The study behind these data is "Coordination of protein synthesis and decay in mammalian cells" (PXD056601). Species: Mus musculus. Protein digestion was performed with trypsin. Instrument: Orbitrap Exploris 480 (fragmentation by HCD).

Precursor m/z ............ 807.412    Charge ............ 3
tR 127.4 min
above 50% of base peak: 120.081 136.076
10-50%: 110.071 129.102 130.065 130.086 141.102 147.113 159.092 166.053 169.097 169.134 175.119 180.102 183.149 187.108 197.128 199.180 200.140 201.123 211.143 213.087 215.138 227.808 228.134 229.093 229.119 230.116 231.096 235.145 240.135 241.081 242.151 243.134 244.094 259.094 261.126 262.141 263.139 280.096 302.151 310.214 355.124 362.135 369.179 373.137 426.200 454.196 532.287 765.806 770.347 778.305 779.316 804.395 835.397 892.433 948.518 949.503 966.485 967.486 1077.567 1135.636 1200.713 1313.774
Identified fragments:
120.081,immonium F
201.123,a2+
229.119,b2+
129.102,y1-H2O+
147.113,y1+
130.086,y1-NH3+
373.137,int. DADA
967.486,y18-NH3++
262.141,y2+
804.395,y15++
Best match: DLLQTELSGFLDVQKDADAVDK
Confidence: 0.60
Other possibilities: other 0.40